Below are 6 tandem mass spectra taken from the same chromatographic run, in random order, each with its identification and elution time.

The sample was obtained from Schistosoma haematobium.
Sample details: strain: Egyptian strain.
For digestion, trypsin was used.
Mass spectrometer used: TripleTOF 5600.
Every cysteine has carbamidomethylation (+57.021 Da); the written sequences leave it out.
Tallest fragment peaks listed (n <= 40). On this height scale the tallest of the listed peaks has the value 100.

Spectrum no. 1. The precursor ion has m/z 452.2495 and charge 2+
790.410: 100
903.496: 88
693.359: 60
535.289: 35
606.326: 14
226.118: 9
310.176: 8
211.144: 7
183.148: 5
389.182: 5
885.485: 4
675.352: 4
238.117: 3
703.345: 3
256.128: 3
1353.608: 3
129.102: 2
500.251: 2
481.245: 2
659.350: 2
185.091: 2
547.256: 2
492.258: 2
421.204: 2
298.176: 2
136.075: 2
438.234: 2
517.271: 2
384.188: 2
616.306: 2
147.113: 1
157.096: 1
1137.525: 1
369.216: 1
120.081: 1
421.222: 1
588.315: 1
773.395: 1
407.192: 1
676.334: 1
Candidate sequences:
1. LPSAPQYK (confident)
Marked peaks: {"y1-H2O": 129.102, "Imm-Y": 136.075, "y1": 147.113, "int PS-CO": 157.096, "a2": 183.148, "int PS": 185.091, "b2": 211.144, "int PQ": 226.118, "int PSA-H2O": 238.117, "int PSA": 256.128, "b3": 298.176, "y2": 310.176, "b4": 369.216, "int SAPQ": 384.188, "int PQY": 389.182, "y3-NH3": 421.204, "y3": 438.234, "int PSAPQ": 481.245, "y4": 535.289, "y5": 606.326, "y6-H2O": 675.352, "y6-NH3": 676.334, "y6": 693.359, "y7-NH3": 773.395, "y7": 790.410, "precursor": 903.496}
RT (min): 21.4

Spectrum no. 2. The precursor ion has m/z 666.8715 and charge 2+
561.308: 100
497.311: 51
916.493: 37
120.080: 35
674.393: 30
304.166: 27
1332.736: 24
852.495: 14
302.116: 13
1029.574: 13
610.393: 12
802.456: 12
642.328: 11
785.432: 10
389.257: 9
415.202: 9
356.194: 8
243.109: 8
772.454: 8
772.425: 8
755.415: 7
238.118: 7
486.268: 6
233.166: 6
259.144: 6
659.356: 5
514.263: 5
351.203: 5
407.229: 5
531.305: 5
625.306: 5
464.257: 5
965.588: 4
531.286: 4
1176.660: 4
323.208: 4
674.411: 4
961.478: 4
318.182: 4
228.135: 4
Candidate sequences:
1. VGFLNQLPGM[Oxidation]LK (confident)
Marked peaks: {"Imm-F": 120.080, "int LN": 228.135, "int NQ": 243.109, "int PGM[Oxidation]": 302.116, "b3": 304.166, "int GFL": 318.182, "int LNQ": 356.194, "y3": 407.229, "int LPGM[Oxidation]": 415.202, "y4": 464.257, "y5-CH4SO": 497.311, "b5-NH3": 514.263, "b5": 531.286, "y5": 561.308, "y6-CH4SO": 610.393, "b6-NH3": 642.328, "b6": 659.356, "y6": 674.393, "b7-NH3": 755.415, "b7": 772.425, "y7-NH3": 785.432, "y7": 802.456, "y8-CH4SO": 852.495, "y8": 916.493, "y9": 1029.574, "y10": 1176.660, "precursor": 1332.736}
RT (min): 36.0

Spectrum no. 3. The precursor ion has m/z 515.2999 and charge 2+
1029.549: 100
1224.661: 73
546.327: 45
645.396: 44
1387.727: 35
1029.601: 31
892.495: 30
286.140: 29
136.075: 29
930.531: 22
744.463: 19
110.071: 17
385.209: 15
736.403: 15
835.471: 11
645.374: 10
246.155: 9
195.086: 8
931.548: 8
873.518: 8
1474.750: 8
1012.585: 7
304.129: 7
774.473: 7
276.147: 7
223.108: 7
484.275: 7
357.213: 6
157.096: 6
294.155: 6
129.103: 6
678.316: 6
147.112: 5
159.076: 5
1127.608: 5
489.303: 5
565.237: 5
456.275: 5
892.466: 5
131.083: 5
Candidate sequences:
1. VGEVVGASIAK (confident)
Marked peaks: {"a2": 129.103, "y1": 147.112, "b2": 157.096, "b3": 286.140, "a4": 357.213, "b4": 385.209, "b5": 484.275, "y5": 489.303, "y6": 546.327, "y7": 645.396, "y8": 744.463, "y9": 873.518, "y10": 930.531, "precursor": 1029.601}
RT (min): 24.3

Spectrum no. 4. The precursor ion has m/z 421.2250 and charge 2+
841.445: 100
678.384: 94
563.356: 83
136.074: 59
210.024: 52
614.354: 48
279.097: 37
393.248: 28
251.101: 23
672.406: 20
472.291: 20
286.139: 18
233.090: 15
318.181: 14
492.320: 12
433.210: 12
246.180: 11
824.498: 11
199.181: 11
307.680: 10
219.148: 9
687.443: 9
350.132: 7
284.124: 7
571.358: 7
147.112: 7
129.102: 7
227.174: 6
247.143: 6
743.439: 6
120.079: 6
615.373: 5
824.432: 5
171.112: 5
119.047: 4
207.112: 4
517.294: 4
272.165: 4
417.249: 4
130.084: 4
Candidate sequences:
1. YDAVFVK (confident)
Marked peaks: {"Imm-F": 120.079, "y1-H2O": 129.102, "y1-NH3": 130.084, "Imm-Y": 136.074, "y1": 147.112, "int AV": 171.112, "int VF-CO": 219.148, "y2": 246.180, "int VF": 247.143, "a2": 251.101, "b2": 279.097, "int DAV": 286.139, "int AVF": 318.181, "b3": 350.132, "y3": 393.248, "int AVFV": 417.249, "int DAVF": 433.210, "y4": 492.320, "y5": 563.356, "y6": 678.384, "precursor": 841.445}
RT (min): 25.4

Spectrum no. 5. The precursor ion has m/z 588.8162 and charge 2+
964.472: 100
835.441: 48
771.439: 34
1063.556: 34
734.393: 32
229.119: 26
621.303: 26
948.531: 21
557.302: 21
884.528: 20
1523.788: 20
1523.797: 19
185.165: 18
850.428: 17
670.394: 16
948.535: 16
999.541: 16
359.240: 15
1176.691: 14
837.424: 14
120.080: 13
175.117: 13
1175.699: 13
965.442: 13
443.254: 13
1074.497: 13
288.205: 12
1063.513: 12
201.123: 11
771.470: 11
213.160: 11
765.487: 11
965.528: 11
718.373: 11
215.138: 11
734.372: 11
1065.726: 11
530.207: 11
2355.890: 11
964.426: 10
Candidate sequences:
1. IDITIM[Oxidation]DALR (confident)
Marked peaks: {"y1": 175.117, "a2": 201.123, "b2": 229.119, "y2": 288.205, "y3": 359.240, "b4": 443.254, "y5": 621.303, "y6-CH4SO": 670.394, "y6": 734.393, "y7-CH4SO": 771.439, "y7": 835.441, "y8-CH4SO": 884.528, "y8": 948.531, "y9": 1063.556}
RT (min): 34.4

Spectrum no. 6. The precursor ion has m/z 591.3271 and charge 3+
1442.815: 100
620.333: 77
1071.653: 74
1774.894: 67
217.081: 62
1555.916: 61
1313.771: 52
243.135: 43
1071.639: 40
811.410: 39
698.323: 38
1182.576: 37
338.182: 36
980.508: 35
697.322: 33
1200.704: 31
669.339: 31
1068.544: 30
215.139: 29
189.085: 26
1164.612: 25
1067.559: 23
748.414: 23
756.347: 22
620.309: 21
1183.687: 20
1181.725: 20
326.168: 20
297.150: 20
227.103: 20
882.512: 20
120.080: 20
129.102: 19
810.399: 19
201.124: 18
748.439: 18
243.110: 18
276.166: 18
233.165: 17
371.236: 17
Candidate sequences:
1. SEIELEPLLKPNPHR (confident)
Marked peaks: {"a2": 189.085, "b2": 217.081, "y5": 620.333, "y6": 748.414, "y9": 1071.639, "y10": 1200.704, "y11": 1313.771, "y12": 1442.815, "y13": 1555.916}
RT (min): 29.3